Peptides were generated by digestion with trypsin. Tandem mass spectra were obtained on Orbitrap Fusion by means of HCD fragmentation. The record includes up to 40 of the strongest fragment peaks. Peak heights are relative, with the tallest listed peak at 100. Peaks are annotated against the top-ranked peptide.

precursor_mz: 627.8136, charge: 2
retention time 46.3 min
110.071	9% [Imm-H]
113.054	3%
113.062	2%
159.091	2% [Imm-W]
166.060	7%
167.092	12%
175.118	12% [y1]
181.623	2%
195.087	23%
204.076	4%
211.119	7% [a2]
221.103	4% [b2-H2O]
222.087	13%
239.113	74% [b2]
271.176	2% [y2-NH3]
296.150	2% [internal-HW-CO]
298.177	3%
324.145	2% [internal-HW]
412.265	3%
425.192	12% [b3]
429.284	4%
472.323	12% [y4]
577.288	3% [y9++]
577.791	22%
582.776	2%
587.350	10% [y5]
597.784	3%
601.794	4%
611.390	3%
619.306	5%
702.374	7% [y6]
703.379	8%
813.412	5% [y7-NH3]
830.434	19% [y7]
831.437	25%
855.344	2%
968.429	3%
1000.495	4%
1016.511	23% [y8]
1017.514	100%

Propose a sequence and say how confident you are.
THWQDDALIR [99%]

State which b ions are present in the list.
b2 and b3.

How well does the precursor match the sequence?
m/z (calc) = 627.8149; error = -2.1 ppm.

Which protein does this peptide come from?
Phospholipase D delta (PLDDELTA, Q9C5Y0), residues 479 to 488 (other genes whose proteins hold it: 1).